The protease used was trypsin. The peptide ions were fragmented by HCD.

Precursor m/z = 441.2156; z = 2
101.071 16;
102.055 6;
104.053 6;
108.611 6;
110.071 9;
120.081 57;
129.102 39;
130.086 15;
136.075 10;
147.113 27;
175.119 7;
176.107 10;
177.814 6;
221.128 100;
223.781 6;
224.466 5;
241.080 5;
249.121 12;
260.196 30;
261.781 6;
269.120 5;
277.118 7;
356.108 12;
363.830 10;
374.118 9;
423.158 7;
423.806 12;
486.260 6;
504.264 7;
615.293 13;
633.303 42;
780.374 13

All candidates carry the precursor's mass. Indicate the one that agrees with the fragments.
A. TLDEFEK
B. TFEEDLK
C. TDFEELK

B, which is TFEEDLK. b and y ions with a match: 2 for A, 6 for B and 3 for C.

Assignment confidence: 99%
Matched peaks: {"102.055": "immonium E", "120.081": "immonium F", "129.102": "y1-H2O", "130.086": "y1-NH3", "147.113": "y1", "221.128": "a2", "249.121": "b2", "260.196": "y2", "277.118": "int. FE", "356.108": "int. EED-H2O", "374.118": "int. EED", "486.260": "y4-H2O", "504.264": "y4", "615.293": "y5-H2O", "633.303": "y5", "780.374": "y6"}